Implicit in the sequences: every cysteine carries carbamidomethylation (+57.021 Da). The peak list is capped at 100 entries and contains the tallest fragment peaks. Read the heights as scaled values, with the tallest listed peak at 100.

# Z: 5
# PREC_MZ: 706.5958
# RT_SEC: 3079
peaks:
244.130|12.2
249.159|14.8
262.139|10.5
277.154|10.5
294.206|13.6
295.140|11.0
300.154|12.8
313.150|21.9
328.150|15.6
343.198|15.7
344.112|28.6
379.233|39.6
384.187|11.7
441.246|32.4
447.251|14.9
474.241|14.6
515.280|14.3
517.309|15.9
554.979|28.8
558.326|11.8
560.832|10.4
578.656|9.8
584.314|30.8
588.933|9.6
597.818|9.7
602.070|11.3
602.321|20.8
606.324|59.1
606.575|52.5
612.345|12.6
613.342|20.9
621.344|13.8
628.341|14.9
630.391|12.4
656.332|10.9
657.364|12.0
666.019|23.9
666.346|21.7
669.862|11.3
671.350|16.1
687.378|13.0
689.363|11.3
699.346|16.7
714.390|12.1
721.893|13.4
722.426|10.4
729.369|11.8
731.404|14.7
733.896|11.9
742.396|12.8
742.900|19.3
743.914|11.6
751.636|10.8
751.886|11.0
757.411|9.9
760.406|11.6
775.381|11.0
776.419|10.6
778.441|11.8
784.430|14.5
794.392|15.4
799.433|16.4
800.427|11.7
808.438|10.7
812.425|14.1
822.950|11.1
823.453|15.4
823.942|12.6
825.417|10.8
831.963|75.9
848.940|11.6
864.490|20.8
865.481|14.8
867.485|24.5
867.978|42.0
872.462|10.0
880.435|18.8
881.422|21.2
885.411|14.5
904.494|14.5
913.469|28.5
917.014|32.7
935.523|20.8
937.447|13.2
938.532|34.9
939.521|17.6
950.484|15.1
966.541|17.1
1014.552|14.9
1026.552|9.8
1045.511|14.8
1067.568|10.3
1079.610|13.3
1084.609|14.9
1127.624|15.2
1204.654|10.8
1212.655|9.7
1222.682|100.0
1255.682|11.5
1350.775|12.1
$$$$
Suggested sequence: (carb)-TKLEKEELLQTQLVVAPSQKPVITIDHQATK
Confidence: possible, 55%
Alternatives: TK(carb)LEKEELLQTQLVVAPSQKPVITIDHQATK - unlikely, 10%
Localization is not certain.
Observed mass: 3527.943 Da
Annotation (top candidate): 447.251: y4, 584.314: y5, 699.346: y6, 812.425: y7, 913.469: y8, 1026.552: y9, 1222.682: y11, 1350.775: y12, 831.963: y15++, 554.979: y15+++, 867.485: y16++, 578.656: y16+++, 917.014: y17++, 966.541: y18++, 515.280: b4, 1014.552: b8, 1127.624: b9, 1255.682: b10, 628.341: b10++, 742.900: b12++, 799.433: b13++, 1204.654: y11-H2O, 731.404: y13-NH3++, 822.950: y15-H2O++, 823.453: y15-NH3++, 669.862: b11-H2O++, 733.896: b12-H2O++, 295.140: int(PSQ-H2O), 313.150: int(PSQ), 343.198: int(LQT), 384.187: int(APSQ), 441.246: int(PSQK)

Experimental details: The analysed material came from Arabidopsis thaliana. Cleaved with trypsin. Spectra were acquired by HCD fragmentation; the instrument was Q Exactive.